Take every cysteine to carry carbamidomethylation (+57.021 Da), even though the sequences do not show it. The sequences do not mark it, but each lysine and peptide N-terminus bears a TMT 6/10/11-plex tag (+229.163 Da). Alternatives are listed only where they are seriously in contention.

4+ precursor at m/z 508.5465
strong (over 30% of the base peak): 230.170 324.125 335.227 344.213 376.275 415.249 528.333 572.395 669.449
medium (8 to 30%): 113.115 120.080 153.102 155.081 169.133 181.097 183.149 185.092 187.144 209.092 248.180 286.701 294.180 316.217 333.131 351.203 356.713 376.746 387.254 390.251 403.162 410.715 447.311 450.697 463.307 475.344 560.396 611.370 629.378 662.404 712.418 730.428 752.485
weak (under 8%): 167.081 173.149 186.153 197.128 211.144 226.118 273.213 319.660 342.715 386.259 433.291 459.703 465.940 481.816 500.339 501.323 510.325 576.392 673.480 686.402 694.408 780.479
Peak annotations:
155.081 → int(GP)
169.133 → int(PV-CO)
183.149 → int(PL-CO)
197.128 → int(PV)
211.144 → int(PL)
226.118 → int(AGP)
230.170 → cleaved tag
286.701 → y3²⁺
294.180 → int(PPV)
316.217 → a1
335.227 → y4²⁺
344.213 → b1
376.275 → y1
376.746 → y5-H3PO4²⁺
387.254 → a2
415.249 → b2
433.291 → y6-H3PO4²⁺
475.344 → y2
481.816 → y7-H3PO4²⁺
500.339 → a3
510.325 → b3-H2O
528.333 → b3
572.395 → y3
611.370 → b4-H2O
629.378 → b4
669.449 → y4
712.418 → b5-H2O
730.428 → b5
752.485 → y5-H3PO4
Possible identities:
* NALTTLAGPLT[+79.9663]PPVK (0.99)
Molecular formula: C84[13C]8H158N19[15N]2O27P; Calculated mass: 2030.1583 Da; Precursor mass error: -0.7 ppm; Backbone bonds with an ion: 9 of 14; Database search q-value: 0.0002; Taxon: Homo sapiens; Order not fixed by the main ion series: L6-T11

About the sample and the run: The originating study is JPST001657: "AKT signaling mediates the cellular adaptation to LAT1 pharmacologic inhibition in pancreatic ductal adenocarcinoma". Origin (species): Homo sapiens. The digesting enzyme was trypsin. The peptides were measured on Q Exactive.